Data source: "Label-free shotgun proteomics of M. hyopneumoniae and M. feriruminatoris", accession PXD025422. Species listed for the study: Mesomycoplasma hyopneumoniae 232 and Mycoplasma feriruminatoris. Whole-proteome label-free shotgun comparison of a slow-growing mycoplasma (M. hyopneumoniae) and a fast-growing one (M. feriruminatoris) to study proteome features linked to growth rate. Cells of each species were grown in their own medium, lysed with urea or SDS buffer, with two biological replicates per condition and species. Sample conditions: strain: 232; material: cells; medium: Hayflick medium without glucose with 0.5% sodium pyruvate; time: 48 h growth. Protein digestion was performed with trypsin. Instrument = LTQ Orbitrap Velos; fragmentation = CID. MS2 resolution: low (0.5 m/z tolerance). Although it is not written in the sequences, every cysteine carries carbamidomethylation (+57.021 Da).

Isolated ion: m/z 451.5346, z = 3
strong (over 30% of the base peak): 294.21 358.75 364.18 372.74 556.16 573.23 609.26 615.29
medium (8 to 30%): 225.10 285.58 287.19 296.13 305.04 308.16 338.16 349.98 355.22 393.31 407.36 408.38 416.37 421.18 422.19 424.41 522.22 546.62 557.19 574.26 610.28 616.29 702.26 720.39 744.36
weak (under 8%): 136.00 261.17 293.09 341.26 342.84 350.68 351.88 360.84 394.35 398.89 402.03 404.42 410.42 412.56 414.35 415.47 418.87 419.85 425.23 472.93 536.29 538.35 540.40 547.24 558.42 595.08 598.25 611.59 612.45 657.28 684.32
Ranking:
#1 SHLNYESTCNK | very high, 99%
Mods: only the fixed ones
Molecular formula: C55H85N17O21S
Calculated monoisotopic mass: 1351.5827 Da
Error: -0.5 ppm
Share of listed intensity explained: 46%
Source protein: Acyl carrier protein phosphodiesterase (acpD, Q600K2)
Location: 9-19
Peak annotations: 136.00 is immonium Y, 225.10 is b2, 261.17 is y2, 296.13 is y5-H2O++, 305.04 is y5++, 308.16 is b5++, 338.16 is b3, 372.74 is b6++, 407.36 is b7-H2O++, 416.37 is b7++, 421.18 is y3, 522.22 is y4, 546.62 is b9++, 598.25 is b5-NH3, 609.26 is y5, 610.28 is y5 iso1, 615.29 is b5, 616.29 is b5 iso1, 744.36 is b6